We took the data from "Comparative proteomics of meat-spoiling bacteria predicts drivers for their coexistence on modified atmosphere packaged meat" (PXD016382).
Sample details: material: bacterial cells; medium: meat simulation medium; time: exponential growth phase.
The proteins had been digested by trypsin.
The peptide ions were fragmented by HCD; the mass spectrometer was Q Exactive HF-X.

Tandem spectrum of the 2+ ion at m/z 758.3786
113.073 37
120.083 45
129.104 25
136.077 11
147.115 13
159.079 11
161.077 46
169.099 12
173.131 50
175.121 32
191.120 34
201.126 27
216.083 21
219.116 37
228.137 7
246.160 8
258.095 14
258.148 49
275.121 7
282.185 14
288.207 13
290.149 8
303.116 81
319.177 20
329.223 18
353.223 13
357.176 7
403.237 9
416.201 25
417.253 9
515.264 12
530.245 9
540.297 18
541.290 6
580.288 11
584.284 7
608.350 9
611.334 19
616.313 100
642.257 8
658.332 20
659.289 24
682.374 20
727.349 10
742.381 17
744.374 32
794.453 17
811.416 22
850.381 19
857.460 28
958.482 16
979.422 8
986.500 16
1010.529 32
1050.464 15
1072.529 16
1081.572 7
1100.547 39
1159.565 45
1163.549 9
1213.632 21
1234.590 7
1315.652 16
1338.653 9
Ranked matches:
1) [Carbamidomethyl]-MNLNELQPAEGSR (60%)
2) M[Carbamidomethyl]NLNELQPAEGSR (10%)
Too few site-determining ions to place the modification firmly.
Measured neutral mass: 1514.743 Da
Ion assignments, taking the likeliest candidate: y1 175.121; y3 319.177; y6 616.313; y7 744.374; y8 857.460; y9 986.500; y10 1100.547; y11 1213.632; b2 303.116; b3 416.201; b4 530.245; b5 659.289; y7-NH3 727.349; b5-NH3 642.257; a1 161.077; a2 275.121